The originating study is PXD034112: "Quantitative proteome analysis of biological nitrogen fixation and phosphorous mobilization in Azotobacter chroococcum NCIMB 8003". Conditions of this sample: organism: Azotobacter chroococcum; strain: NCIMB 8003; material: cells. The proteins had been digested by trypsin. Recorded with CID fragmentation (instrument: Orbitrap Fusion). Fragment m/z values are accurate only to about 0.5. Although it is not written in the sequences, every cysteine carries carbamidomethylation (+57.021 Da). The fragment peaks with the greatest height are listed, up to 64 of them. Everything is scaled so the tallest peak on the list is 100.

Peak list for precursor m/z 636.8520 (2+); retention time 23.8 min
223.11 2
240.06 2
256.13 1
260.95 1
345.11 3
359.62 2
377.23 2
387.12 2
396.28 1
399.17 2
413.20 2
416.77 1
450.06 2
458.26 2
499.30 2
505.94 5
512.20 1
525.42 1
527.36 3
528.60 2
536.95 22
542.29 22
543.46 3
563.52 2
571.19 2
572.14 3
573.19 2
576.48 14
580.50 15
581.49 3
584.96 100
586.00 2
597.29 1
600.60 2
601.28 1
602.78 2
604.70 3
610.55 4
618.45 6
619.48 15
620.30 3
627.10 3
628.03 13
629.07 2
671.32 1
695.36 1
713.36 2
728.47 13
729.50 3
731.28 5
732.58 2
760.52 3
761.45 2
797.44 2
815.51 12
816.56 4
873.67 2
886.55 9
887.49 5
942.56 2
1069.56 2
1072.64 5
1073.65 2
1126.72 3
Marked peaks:
499.30	y10-H2O^2
527.36	b6-H2O
536.95	y11^2
542.29	y5
543.46	y5 M+1
580.50	y12^2
628.03	precursor-H2O^2
713.36	b8-H2O
728.47	y7
729.50	y7 M+1
731.28	b8
815.51	y8
816.56	y8 M+1
886.55	y9
887.49	y9 M+1
1069.56	b11
1072.64	y11
1073.65	y11 M+1
1126.72	b12
Best match: LSGEASGEPLKGK (prob. 99%)
PTMs: none; Precursor error: +13.6 ppm; Explained intensity: 40%; Bonds covered: 8 of 12; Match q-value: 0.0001